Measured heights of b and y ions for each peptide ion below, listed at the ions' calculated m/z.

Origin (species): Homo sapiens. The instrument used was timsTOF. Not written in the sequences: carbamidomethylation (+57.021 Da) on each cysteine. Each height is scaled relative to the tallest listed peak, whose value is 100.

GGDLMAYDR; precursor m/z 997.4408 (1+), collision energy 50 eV
474.202 64 b5+
708.302 35 b7+
768.371 57 y6+
823.329 48 b8+
883.398 100 y7+

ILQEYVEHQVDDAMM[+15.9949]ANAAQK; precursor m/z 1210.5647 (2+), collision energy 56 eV
417.246 81 y4+
484.277 91 b4+
602.326 75 y6+
746.408 65 b6+
880.402 100 y8+
951.439 57 y9+

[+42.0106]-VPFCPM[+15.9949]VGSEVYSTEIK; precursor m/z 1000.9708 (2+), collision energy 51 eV
389.239 72 y3+
490.287 60 y4+
577.319 91 y5+
643.291 80 b5+
740.383 100 y6+
889.395 57 b7+
946.416 68 b8+
968.494 60 y8+
1055.526 55 y9+
1112.547 75 y10+
1211.615 10 y11+

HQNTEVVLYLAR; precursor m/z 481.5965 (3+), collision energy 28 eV
246.156 45 y2+
266.125 23 b2+
359.240 37 y3+
481.215 34 b4+
522.303 57 y4+
610.258 39 b5+
635.388 100 y5+
709.326 50 b6+
734.456 31 y6+
808.395 8 b7+
833.524 24 y7+

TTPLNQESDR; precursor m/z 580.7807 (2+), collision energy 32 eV
290.146 19 y2+
377.178 91 y3+
506.221 89 y4+
634.279 59 y5+
748.322 100 y6+
861.406 85 y7+
958.459 96 y8+
986.443 50 b9+

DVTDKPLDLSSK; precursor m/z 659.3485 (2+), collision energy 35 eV
316.150 100 b3+
431.177 59 b4+
434.261 60 y4+
549.288 64 y5+
759.425 87 y7+
769.409 44 b7+
884.436 30 b8+
1002.547 50 y9+
1084.552 35 b10+
1103.594 61 y10+

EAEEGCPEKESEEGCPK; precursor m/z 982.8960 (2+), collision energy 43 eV
404.196 100 y3+
461.218 76 y4+
516.194 32 b5+
806.335 70 y7+
935.378 23 y8+
1030.415 75 b9+
1289.568 11 y11+

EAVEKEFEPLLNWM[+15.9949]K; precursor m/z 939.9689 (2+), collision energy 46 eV
294.148 100 y2+
480.228 23 y3+
594.270 34 y4+
686.336 36 b6+
833.404 38 b7+
917.491 22 y7+
962.447 35 b8+
1046.534 32 y8+
1059.499 32 b9+
1322.645 26 y10+

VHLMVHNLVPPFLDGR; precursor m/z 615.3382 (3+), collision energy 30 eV
232.140 34 y2+
237.135 35 b2+
347.167 20 y3+
350.219 21 b3+
352.690 42 y6++
359.197 28 b6++
401.216 35 y7++
416.218 60 b7++
460.251 8 y4+
472.760 45 b8++
481.259 41 b4+
522.295 100 b9++
580.328 28 b5+
607.320 21 y5+
704.373 13 y6+
717.386 37 b6+
747.898 37 y13++
749.424 19 b13++
801.425 47 y7+
831.429 12 b7+
900.494 18 y8+
944.513 25 b8+
1013.578 20 y9+
1127.621 10 y10+

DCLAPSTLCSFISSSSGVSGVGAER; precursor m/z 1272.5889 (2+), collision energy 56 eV
389.149 81 b3+
432.220 53 y4+
460.186 100 b4+
557.239 51 b5+
588.310 82 y6+
675.342 66 y7+
1005.496 53 y11+
1092.528 98 y12+
1292.644 32 y14+

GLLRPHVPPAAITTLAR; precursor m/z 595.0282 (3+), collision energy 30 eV
337.708 25 b6++
337.713 15 y6++
359.240 22 y3+
387.243 40 b7++
408.751 45 y8++
435.769 20 b8++
440.298 15 b4+
457.277 16 y9++
460.288 29 y4+
505.803 100 y10++
519.814 41 b10++
555.333 26 b11++
555.338 31 y11++
561.336 10 y5+
674.410 32 b6+
674.420 36 y6+
745.457 30 y7+
750.444 15 y14++
773.478 34 b7+
816.494 23 y8+
913.547 18 y9+
1010.599 17 y10+
1109.658 18 b11+